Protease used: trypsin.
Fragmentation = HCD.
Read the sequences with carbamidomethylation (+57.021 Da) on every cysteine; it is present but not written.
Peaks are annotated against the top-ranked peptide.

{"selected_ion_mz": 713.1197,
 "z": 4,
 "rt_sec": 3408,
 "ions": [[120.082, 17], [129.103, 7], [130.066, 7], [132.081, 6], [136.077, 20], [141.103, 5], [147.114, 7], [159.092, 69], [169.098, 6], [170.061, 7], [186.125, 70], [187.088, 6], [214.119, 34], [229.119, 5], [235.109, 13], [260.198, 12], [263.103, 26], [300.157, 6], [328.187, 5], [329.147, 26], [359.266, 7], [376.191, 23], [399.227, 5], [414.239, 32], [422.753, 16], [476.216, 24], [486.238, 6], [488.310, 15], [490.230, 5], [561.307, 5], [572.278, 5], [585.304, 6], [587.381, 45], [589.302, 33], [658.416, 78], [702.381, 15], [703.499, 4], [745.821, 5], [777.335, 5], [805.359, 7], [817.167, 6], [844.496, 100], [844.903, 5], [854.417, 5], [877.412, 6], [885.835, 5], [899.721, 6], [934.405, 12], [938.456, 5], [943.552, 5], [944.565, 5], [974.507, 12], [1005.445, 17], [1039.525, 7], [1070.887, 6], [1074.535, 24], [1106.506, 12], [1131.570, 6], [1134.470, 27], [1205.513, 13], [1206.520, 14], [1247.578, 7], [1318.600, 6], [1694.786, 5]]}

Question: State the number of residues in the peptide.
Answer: 24 amino acid residues.

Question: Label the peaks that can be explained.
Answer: 147.114 y1 +K | 260.198 y2 +L | 359.266 y3 +V | 488.310 y4 +E | 587.381 y5 +V | 658.416 y6 +A | 844.496 y7 +W | 422.753 y7++ | 974.507 y16++ | 1074.535 y18++ +AE | 214.119 b2 +NV | 329.147 b3 +D | 476.216 b4 +F | 589.302 b5 +L | 702.381 b6 +I | 129.103 y1-H2O | 414.239 y7-NH3++ | 572.278 b5-NH3 | 844.903 b14-H2O++ | 186.125 a2 | 561.307 a5 | 229.119 int. VE | 235.109 int. DF-CO | 263.103 int. DF | 300.157 int. EAV | 328.187 int. VEV | 376.191 int. DFL | 399.227 int. AVEV | 486.238 int. EAVW | 120.082 imm. F | 136.077 imm. Y | 159.092 imm. W

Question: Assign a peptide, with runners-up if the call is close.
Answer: {"NVDFLIAEYFEHVEEAVWAVEVLK": "high, 99%"}

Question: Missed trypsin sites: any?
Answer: None.